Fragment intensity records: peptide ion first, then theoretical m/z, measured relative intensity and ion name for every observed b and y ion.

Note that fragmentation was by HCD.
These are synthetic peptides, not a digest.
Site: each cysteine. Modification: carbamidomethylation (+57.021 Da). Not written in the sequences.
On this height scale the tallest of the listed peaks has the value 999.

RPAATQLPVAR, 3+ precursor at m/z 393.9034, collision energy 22
175.12 19 y1
198.62 1 b4++
221.64 304 y4++
246.16 28 y2
249.15 19 b5++
254.16 8 b2
278.18 24 y5++
313.17 79 b6++
325.20 20 b3
342.21 2 y6++
345.22 47 y3
369.72 75 b7++
392.74 2 y7++
396.24 71 b4
418.24 2 b8++
442.28 999 y4
497.28 57 b5
503.30 1 b10++
555.36 99 y5
625.34 448 b6
683.42 12 y6
738.43 79 b7

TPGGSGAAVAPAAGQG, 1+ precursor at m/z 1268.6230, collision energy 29
199.11 6 b2
204.10 9 y2
261.12 11 y3
313.15 11 b4
332.16 45 y4
400.18 17 b5
403.19 10 y5
500.25 999 y6
528.24 88 b7
571.28 600 y7
599.28 243 b8
670.35 145 y8
698.35 409 b9
741.39 101 y9
769.38 547 b10
812.43 10 y10
866.44 23 b11
869.45 11 y11
937.47 83 b12
956.48 8 y12
1008.51 119 b13
1013.50 15 y13
1065.53 28 b14
1070.52 48 y14
1167.58 41 y15
1193.59 62 b15

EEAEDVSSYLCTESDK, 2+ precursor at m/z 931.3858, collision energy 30
147.11 27 y1
259.09 186 b2
330.13 108 b3
349.17 103 y3
459.17 52 b4
478.21 72 y4
574.20 84 b5
579.26 144 y5
673.27 69 b6
739.29 259 y6
852.38 257 y7
1015.44 205 y8
1102.47 317 y9
1189.50 999 y10
1288.57 208 y11
1403.60 234 y12
1532.64 80 y13
1603.68 68 y14

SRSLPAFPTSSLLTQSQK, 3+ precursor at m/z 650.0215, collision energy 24
147.11 44 y1
271.16 11 b5++
275.17 26 y2
306.68 24 b6++
352.70 10 y6++
362.20 94 y3
380.21 147 b7++
409.24 13 y7++
428.74 79 b8++
444.26 57 b4
452.76 7 y8++
479.26 105 b9++
490.26 85 y4
496.27 9 y9++
522.78 19 b10++
566.29 32 b11++
591.31 320 y5
595.32 594 y11++
612.35 330 b6
622.84 29 b12++
668.86 59 y12++
679.38 41 b13++
704.39 404 y6
729.90 32 b14++
752.90 7 y14++
759.41 999 b7
793.93 8 b15++
817.48 116 y7
837.45 13 b16++
856.47 17 b8
901.48 11 b17++
904.51 122 y8
957.52 50 b9
991.54 161 y9
1044.55 17 b10
1092.59 98 y10
1131.58 44 b11
1189.64 137 y11
1244.66 28 b12
1357.75 5 b13